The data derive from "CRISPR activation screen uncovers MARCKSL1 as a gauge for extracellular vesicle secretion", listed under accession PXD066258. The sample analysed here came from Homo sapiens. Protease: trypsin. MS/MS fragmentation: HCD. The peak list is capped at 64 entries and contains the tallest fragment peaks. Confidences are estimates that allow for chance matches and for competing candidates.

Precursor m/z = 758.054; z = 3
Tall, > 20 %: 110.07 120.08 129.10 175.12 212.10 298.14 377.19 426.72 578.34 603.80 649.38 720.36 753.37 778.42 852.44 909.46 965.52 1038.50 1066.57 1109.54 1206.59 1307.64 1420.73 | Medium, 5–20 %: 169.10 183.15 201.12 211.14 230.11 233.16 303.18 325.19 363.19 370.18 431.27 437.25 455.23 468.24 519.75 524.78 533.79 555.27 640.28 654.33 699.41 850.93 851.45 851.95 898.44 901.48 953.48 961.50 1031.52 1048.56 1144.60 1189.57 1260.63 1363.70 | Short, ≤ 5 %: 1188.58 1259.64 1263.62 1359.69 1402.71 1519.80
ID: LPNFGSHVLTPAEMEAFKQR
Reliability: 0.99
Mods: none | Elemental formula: C102H158N28O29S | Calculated monoisotopic mass: 2271.1470 Da | Bonds covered: 16 of 19 | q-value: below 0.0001 | Protein: GTPase-activating protein and VPS9 domain-containing protein 1 (GAPVD1, Q14C86) | Location: 871-890 | Protein's organism: Homo sapiens | Order not fixed by the main ion series: F4-H7
Fragment ions: y1 = 175.12, y2 = 303.18, y3 = 431.27, y4 = 578.34, y5 = 649.38, y6 = 778.42, y7 = 909.46, y7++ = 455.23, y8 = 1038.50, y8++ = 519.75, y9 = 1109.54, y9++ = 555.27, y10 = 1206.59, y10++ = 603.80, y11 = 1307.64, y11++ = 654.33, y12 = 1420.73, y13 = 1519.80, y18++ = 1031.52, y19+++ = 720.36, b2 = 211.14, b3 = 325.19, b7 = 753.37, b7++ = 377.19, b8 = 852.44, b8++ = 426.72, b9 = 965.52, b10 = 1066.57, b10++ = 533.79, b13 = 1363.70, y10-H2O = 1188.58, y10-NH3 = 1189.57, y12-H2O = 1402.71, b10-H2O = 1048.56, b10-H2O++ = 524.78, a2 = 183.15, internal PA = 169.10, internal PN = 212.10, internal PAE = 298.14, internal SHVL = 437.25, internal PNFGSH = 640.28, imm(H) = 110.07, imm(F) = 120.08